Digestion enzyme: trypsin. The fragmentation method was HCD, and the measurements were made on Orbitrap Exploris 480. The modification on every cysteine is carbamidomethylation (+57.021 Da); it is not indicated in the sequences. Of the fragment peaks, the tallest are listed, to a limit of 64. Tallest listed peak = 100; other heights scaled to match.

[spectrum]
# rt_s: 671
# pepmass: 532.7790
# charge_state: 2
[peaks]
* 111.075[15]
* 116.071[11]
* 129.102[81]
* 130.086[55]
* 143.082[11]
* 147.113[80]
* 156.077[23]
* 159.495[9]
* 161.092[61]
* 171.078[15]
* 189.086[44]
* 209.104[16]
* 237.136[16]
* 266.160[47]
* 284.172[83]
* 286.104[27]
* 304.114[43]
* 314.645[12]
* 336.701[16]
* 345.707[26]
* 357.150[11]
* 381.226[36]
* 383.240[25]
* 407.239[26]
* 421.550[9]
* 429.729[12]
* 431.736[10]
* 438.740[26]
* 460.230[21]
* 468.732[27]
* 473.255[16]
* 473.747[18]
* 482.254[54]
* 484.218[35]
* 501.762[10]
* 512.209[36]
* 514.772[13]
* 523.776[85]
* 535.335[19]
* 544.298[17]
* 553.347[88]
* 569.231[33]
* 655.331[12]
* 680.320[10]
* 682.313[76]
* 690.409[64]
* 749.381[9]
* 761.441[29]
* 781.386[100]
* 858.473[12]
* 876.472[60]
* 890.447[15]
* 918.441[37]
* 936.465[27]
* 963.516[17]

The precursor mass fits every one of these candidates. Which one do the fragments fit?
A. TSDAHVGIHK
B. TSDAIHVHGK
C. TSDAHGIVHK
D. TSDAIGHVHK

Answer: C
Per candidate, the matched b and y ions number 16 for A, 12 for B, 18 for C and 16 for D.

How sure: very high, 99%
Peaks accounted for: y1-H2O 129.10; y1-NH3 130.09; y1 147.11; a2 161.09; b2-H2O 171.08; b2 189.09; internal-AH 209.10; internal-VH 237.14; y2-H2O 266.16; y2 284.17; b3-H2O 286.10; b3 304.11; y6^2 345.71; y7^2 381.23; y3 383.24; internal-HGIV 407.24; y8-H2O^2 429.73; y8^2 438.74; y9-H2O^2 473.26; y9-NH3^2 473.75; y9^2 482.25; a5 484.22; b5 512.21; precursor-H2O^2 523.78; y5 553.35; b6 569.23; b7 682.31; y6 690.41; y7 761.44; b8 781.39; y8 876.47; a9 890.45; b9 918.44